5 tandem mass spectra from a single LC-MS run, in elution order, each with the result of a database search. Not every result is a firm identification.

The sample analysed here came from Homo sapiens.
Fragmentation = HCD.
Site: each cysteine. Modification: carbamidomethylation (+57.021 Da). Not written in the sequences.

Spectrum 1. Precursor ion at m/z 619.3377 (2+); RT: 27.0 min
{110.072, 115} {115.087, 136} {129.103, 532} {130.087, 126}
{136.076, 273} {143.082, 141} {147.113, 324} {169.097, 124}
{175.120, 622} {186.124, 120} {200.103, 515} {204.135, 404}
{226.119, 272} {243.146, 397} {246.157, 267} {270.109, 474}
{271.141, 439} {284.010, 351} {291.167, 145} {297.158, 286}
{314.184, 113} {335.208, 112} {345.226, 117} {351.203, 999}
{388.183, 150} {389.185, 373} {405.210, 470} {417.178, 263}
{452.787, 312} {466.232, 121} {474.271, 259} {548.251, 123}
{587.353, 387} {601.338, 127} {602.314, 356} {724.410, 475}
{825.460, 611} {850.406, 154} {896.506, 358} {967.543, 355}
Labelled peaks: 175.120 -> y1 +R, 246.157 -> y2 +A, 345.226 -> y3 +V, 474.271 -> y4 +E, 587.353 -> y5 +L, 724.410 -> y6 +H, 825.460 -> y7 +T, 896.506 -> y8 +A, 967.543 -> y9 +A, 143.082 -> b2 +AA, 200.103 -> b3 +G, 271.141 -> b4 +A, 115.087 -> a2, 243.146 -> a4, 110.072 -> immonium H
Proposed peptide: AAGAAATHLEVAR
Conf.: confident
Could also be: none close
Observed mass: 1236.661 Da
Residues the ladder does not order: none

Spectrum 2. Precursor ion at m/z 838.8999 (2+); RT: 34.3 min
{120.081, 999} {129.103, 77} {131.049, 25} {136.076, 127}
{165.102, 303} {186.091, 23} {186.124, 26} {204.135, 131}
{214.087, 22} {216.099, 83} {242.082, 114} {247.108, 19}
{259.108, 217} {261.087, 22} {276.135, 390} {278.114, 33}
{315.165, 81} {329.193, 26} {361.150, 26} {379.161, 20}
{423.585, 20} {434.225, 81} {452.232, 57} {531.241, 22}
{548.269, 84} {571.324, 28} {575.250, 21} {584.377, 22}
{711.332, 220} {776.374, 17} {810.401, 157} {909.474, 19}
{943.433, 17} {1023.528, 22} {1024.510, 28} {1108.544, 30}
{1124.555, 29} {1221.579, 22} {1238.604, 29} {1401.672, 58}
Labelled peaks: 204.135 -> y2 +GK, 434.225 -> y4 +TE, 548.269 -> y5 +N, 711.332 -> y6 +Y, 810.401 -> y7 +V, 909.474 -> y8 +V, 1124.555 -> y10 +TN, 1238.604 -> y11 +N, 1401.672 -> y12 +Y, 276.135 -> b2 +FQ, 129.103 -> y1-H2O, 186.124 -> y2-H2O, 315.165 -> y3-H2O, 531.241 -> y5-NH3, 1221.579 -> y11-NH3, 259.108 -> b2-NH3, 216.099 -> internal NT, 278.114 -> internal YN, 361.150 -> internal YNT-H2O, 379.161 -> internal YNT, 120.081 -> immonium F, 136.076 -> immonium Y
Proposed peptide: FQYNTNVVYNTEGK
Conf.: confident
Could also be: none close
Observed mass: 1675.785 Da
Residues the ladder does not order: F1-Q2, T5-N6, T11-E12, G13-K14

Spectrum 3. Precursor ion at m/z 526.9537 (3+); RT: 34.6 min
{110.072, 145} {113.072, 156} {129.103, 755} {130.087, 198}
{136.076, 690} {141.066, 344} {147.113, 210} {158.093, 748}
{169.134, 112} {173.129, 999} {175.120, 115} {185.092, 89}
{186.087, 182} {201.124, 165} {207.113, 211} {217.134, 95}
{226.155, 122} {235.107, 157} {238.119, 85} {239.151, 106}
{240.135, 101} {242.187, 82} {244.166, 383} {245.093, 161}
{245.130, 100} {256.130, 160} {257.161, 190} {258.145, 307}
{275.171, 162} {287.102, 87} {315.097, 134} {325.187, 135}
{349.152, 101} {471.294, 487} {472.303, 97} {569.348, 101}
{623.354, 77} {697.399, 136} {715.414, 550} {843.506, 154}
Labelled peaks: 147.113 -> y1 +K, 275.171 -> y2 +Q, 471.294 -> y4 +PV, 715.414 -> y6 +PF, 843.506 -> y7 +K, 186.087 -> b2 +NA, 349.152 -> b3 +Y, 129.103 -> y1-H2O, 130.087 -> y1-NH3, 257.161 -> y2-H2O, 258.145 -> y2-NH3, 158.093 -> a2, 207.113 -> internal AY-CO, 217.134 -> internal PF-CO, 226.155 -> internal KP, 235.107 -> internal AY, 242.187 -> internal IK, 245.130 -> internal PF, 325.187 -> internal PVQ, 136.076 -> immonium Y
Proposed peptide: NAYATTIKPFPVQK with an M+1 precursor
Conf.: likely
Could also be: N(deam)AYATTIKPFPVQK (unlikely)
Observed mass: 1577.839 Da (M+1 peak)

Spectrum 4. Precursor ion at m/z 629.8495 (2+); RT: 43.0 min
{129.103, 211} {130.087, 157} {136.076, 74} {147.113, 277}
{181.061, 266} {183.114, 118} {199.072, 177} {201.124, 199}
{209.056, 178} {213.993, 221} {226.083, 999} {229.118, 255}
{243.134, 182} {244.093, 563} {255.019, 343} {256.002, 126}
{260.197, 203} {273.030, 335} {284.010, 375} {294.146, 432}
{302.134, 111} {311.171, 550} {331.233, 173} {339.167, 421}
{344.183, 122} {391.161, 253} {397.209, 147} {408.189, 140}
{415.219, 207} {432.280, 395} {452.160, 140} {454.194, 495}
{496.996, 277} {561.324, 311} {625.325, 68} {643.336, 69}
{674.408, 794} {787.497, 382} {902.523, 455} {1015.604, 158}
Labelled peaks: 147.113 -> y1 +K, 260.197 -> y2 +I, 331.233 -> y3 +A, 432.280 -> y4 +T, 561.324 -> y5 +E, 674.408 -> y6 +L, 787.497 -> y7 +I, 902.523 -> y8 +D, 1015.604 -> y9 +I, 244.093 -> b2 +EN, 129.103 -> y1-H2O, 130.087 -> y1-NH3, 226.083 -> b2-H2O, 339.167 -> b3-H2O, 454.194 -> b4-H2O, 201.124 -> internal ID-CO, 229.118 -> internal ID, 243.134 -> internal LE, 302.134 -> internal ETA, 344.183 -> internal LET, 415.219 -> internal LETA
Proposed peptide: ENIDILETAIK
Conf.: confident
Could also be: none close
Observed mass: 1257.684 Da
Residues the ladder does not order: E1-N2

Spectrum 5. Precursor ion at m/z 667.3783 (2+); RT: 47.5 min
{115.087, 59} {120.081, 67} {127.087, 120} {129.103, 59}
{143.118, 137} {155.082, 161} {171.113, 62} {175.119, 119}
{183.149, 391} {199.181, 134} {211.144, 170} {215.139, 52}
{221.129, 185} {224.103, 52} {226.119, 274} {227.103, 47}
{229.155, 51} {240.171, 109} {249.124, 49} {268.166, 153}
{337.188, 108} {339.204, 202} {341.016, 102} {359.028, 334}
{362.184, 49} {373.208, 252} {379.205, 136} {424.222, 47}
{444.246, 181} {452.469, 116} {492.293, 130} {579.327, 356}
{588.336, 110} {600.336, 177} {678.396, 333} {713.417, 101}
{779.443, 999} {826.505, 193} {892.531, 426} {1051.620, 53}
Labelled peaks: 175.119 -> y1 +R, 492.293 -> y4 +LFG, 579.327 -> y5 +S, 678.396 -> y6 +V, 779.443 -> y7 +T, 892.531 -> y8 +L, 362.184 -> y3-NH3, 424.222 -> b5-H2O, 268.166 -> internal GPI, 120.081 -> immonium F
Proposed peptide: SSGPILTVSLFGR
Conf.: confident
Could also be: none close
Observed mass: 1332.742 Da
Residues the ladder does not order: S1-I5, L10-G12